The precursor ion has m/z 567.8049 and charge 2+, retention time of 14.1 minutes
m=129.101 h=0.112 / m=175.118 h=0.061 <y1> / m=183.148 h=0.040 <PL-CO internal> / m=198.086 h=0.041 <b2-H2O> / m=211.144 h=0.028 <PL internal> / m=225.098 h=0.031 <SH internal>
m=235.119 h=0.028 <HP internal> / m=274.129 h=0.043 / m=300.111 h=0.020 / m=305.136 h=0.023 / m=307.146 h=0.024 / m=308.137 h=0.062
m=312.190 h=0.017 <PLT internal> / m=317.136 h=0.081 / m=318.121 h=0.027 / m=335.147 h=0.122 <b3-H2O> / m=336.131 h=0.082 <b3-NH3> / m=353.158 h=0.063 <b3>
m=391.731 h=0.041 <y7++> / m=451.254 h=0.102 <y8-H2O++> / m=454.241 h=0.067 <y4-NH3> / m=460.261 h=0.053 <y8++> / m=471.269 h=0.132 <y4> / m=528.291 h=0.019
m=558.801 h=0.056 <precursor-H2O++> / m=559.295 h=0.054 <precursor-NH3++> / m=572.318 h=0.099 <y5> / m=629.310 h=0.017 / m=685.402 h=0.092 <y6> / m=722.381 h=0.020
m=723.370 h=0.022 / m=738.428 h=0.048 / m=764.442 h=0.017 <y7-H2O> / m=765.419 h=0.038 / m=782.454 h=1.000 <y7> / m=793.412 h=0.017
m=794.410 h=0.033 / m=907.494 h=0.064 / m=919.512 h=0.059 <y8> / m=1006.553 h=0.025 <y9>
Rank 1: QSHPLTPAQR 99%
PTMs: none
Molecular formula: C48H79N17O15
Precursor error: +1.0 ppm
Protein match: UDP-glucuronosyltransferase 3A1 (Ugt3a1, Q3UP75)
Position in protein: 445-454
Order taken from the database: P7-Q9

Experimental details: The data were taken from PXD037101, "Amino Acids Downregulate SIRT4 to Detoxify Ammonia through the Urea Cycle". The sample was sourced from Mus musculus. Sample details: material: liver; extract: carbamyl-lysine peptide immunoenrichment. Protease for the digest: trypsin. Fragment spectra were generated by HCD and measured on Orbitrap Fusion Lumos.